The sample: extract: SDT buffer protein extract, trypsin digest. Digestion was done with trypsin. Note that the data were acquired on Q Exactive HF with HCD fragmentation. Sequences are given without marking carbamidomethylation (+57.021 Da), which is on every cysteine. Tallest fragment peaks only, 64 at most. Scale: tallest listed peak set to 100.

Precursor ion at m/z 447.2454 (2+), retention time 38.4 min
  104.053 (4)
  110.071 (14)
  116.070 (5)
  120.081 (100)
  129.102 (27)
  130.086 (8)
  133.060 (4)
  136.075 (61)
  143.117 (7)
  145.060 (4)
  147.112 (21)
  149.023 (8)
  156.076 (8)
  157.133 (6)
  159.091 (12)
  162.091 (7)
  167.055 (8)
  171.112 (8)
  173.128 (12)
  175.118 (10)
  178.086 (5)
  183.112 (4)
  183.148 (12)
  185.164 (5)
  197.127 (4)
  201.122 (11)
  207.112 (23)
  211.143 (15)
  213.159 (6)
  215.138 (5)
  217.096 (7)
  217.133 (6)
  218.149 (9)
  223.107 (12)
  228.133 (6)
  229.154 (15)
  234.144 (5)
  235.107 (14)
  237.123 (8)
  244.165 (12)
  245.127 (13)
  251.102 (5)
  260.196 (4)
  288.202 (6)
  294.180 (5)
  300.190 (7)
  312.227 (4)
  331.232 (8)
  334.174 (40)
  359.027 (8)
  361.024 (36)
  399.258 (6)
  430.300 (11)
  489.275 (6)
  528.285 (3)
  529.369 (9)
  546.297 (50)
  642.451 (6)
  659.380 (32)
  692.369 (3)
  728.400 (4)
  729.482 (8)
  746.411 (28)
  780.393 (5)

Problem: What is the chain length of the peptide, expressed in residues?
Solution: Number of residues: 8.

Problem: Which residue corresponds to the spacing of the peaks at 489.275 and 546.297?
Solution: Between the peaks lies a gap of 57.022, matching glycine (G), for which the residue mass is 57.021.

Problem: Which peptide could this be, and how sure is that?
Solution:
#1 FSLGSLNR (prob. 0.98)

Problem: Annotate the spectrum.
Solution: 120.081 -> immonium F | 175.118 -> y1 | 207.112 -> a2 | 217.096 -> b2-H2O | 235.107 -> b2 | 489.275 -> y4 | 528.285 -> y5-H2O | 546.297 -> y5 | 659.380 -> y6 | 728.400 -> y7-H2O | 746.411 -> y7

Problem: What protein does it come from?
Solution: Protein mono-ADP-ribosyltransferase PARP12-like (LOC116300153, A0A6P8I9U6, Actinia tenebrosa), residues 221 to 228.

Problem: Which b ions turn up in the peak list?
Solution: b2.

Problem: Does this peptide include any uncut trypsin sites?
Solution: Missed sites: 0.